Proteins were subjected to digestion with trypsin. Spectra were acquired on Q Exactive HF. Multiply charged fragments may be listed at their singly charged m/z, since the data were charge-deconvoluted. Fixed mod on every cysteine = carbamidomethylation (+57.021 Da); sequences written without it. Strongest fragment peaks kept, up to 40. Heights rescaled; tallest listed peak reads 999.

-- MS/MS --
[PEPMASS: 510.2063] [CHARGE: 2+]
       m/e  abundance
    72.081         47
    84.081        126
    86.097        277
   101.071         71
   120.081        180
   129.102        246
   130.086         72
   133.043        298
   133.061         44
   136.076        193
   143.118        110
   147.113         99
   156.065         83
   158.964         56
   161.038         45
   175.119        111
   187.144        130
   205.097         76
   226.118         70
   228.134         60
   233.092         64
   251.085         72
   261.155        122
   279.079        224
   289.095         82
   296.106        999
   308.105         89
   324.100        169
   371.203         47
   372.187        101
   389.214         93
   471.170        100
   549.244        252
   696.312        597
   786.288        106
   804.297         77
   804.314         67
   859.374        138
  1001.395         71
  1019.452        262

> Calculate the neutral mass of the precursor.
Computed: 1018.398 Da. Method: (m/z − 1.00728) × 2.

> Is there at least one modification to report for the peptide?
None.

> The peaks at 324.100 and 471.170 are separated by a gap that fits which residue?
With a residue mass of 147.068, phenylalanine (F) matches the gap of 147.070.

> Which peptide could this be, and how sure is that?
CYFCQNK
Confidence: 99%
Other contenders: nothing close

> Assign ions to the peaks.
a2 = 296.106, y5 = 696.312, a1 = 133.043, y4 = 549.244, y1-H2O = 129.102, imm(Y) = 136.076, imm(F) = 120.081, b2 = 324.100, y6 = 859.374, imm(K-NH3) = 84.081, y2 = 261.155, y3-NH3 = 372.187, b3 = 471.170, y1 = 147.113, y3 = 389.214, int. FC = 308.105, int. CQ = 289.095, y1-NH3 = 130.086, imm(Q) = 101.071, y3-H2O = 371.203

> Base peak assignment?
The m/z 296.106 peak is a2, meaning the first 2 residues (CY), charge 1+, minus CO.

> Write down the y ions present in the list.
y1, y2, y3, y4, y5 and y6.

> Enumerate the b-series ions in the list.
b2 and b3.

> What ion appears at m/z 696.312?
Ion: y5. m/z: 696.312. Corresponds to the last 5 residues (FCQNK), charge 1+.